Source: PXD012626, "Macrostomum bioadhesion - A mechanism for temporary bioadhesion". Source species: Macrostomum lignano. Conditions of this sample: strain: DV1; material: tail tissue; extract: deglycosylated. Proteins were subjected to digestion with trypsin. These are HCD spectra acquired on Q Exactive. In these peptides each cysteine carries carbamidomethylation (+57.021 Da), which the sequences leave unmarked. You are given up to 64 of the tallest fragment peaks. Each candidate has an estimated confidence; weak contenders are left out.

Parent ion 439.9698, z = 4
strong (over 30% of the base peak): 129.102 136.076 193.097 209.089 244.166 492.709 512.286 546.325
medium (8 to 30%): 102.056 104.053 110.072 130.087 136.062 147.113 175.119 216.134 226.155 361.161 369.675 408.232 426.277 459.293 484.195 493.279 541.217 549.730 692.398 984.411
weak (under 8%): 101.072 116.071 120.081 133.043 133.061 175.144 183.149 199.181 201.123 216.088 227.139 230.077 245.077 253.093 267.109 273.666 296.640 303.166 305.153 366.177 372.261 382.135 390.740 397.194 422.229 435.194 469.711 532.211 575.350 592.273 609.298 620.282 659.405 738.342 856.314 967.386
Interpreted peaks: 147.113 = y(1), 244.166 = y(2), 372.261 = y(3), 459.293 = y(4), 546.325 = y(5), 273.666 = y(5)²⁺, 659.405 = y(6), 609.298 = b(5), 305.153 = b(5)²⁺, 738.342 = b(6), 369.675 = b(6)²⁺, 435.194 = b(7)²⁺, 984.411 = b(8), 492.709 = b(8)²⁺, 549.730 = b(9)²⁺, 129.102 = y(1)-H2O, 130.087 = y(1)-NH3, 226.155 = y(2)-H2O, 227.139 = y(2)-NH3, 592.273 = b(5)-NH3, 296.640 = b(5)-NH3²⁺, 361.161 = b(6)-NH3²⁺, 967.386 = b(8)-NH3, 484.195 = b(8)-NH3²⁺, 541.217 = b(9)-NH3²⁺, 201.123 = internal-LS, 216.134 = internal-SK, 230.077 = internal-DN, 245.077 = internal-DE, 253.093 = internal-HD, 267.109 = internal-EH, 303.166 = internal-SSK, 366.177 = internal-VEH, 382.135 = internal-EHD, 102.056 = imm E, 104.053 = imm M, 110.072 = imm H
Sequence: KVEHDEMDNLSSKPK
Chance of being right: 0.99
Modified residues: none; Theoretical neutral mass: 1755.8461 Da; Intensity explained: 60%; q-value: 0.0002; Observed mass: 1755.850 Da